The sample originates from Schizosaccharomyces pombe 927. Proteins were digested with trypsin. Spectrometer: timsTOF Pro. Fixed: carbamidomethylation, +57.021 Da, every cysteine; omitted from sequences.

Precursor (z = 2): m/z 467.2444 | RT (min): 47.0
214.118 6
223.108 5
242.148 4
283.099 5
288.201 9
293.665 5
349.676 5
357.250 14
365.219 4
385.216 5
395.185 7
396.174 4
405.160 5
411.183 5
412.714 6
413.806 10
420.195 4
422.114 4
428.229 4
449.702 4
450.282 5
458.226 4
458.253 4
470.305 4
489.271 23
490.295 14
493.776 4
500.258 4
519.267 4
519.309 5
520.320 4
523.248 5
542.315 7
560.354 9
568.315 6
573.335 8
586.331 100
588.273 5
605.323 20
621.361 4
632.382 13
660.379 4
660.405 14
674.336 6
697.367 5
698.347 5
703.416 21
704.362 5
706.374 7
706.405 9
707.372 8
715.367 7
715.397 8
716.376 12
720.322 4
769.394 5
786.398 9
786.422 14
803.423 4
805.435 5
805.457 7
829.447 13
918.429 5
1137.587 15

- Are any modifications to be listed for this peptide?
  Modifications to report: none.

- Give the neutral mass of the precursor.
  932.474 Da, which is the difference m/z − 1.00728 multiplied by 2.

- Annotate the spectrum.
  - y4, 489.271
- y5 +P, 586.331
- y5(2+), 293.665
- y6 +E, 715.367
- y7 +A, 786.422
- y3-NH3, 385.216
- y5-H2O, 568.315
- y6-H2O, 697.367
- y6-NH3, 698.347
- y6-NH3(2+), 349.676
- y7-NH3, 769.394
- parent-H2O(2+), 458.226

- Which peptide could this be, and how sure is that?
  {"FAEPSLNR": "99%"}

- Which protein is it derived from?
  Uncharacterized protein C24B10.04 (SPCC24B10.04, Q9P7K1), residues 82 to 89.

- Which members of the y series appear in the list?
  y4, y5, y6 and y7.

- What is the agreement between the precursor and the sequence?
  Calculated m/z 467.2431 implies an error of +2.9 ppm.